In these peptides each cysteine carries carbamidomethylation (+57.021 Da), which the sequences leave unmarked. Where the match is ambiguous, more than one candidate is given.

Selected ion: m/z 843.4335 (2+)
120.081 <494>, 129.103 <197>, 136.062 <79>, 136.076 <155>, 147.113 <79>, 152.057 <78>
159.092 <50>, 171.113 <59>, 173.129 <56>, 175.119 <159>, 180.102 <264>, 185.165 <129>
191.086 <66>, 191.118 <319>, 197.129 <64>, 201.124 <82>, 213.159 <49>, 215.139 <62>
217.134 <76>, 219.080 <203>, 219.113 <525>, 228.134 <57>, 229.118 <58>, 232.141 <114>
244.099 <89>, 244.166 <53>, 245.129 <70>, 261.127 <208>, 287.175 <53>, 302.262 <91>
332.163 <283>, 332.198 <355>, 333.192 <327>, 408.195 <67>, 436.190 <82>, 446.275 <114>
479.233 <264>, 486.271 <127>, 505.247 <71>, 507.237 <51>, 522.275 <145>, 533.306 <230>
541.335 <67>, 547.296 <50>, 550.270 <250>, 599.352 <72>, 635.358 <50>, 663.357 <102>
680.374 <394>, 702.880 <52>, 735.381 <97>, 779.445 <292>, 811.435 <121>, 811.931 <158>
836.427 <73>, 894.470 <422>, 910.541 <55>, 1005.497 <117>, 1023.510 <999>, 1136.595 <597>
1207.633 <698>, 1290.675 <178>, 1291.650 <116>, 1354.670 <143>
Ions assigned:
* 120.081 = imm. F
* 173.129 = internal-SI-CO
* 175.119 = y1
* 191.086 = internal-M[Oxidation]A-CO
* 191.118 = a2
* 197.129 = internal-IT-H2O
* 201.124 = internal-SI
* 215.139 = internal-IT
* 219.080 = internal-M[Oxidation]A
* 219.113 = b2
* 232.141 = y2
* 261.127 = internal-LM[Oxidation]
* 332.163 = internal-LM[Oxidation]A
* 332.198 = b3
* 333.192 = y3
* 408.195 = internal-FLM[Oxidation]
* 446.275 = y4
* 479.233 = b4
* 486.271 = b5-CH4SO
* 522.275 = a5
* 533.306 = y5
* 550.270 = b5
* 599.352 = b6-CH4SO
* 635.358 = a6
* 663.357 = b6
* 680.374 = y6
* 779.445 = y7
* 811.435 = precursor-CH4SO^2
* 811.931 = precursor-CH4SO^2 isotope
* 894.470 = y8
* 1005.497 = y9-H2O
* 1023.510 = y9
* 1136.595 = y10
* 1207.633 = y11
* 1290.675 = y12-CH4SO
* 1354.670 = y12
Best match: AFLM[Oxidation]AIEDVFSITGR 99%
Theoretical neutral mass: 1684.8494 Da | Intensity explained: 79% | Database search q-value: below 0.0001 | Taxon: Ectocarpus siliculosus | Observed mass: 1684.852 Da | Residues the ladder does not order: A1-F2

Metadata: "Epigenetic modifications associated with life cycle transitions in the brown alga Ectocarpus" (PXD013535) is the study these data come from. Sampled organism(s): Ectocarpus siliculosus. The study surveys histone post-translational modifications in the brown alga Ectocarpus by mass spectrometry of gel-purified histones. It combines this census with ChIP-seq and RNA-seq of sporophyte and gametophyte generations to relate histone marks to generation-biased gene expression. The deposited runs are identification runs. Recorded for this sample: strain: Ec32; material: histones from isolated nuclei; extract: acid-extracted histones, SDS-PAGE gel band, protease digest. For digestion, trypsin was used. Mass spectrometer Q Exactive HF-X, fragmentation HCD.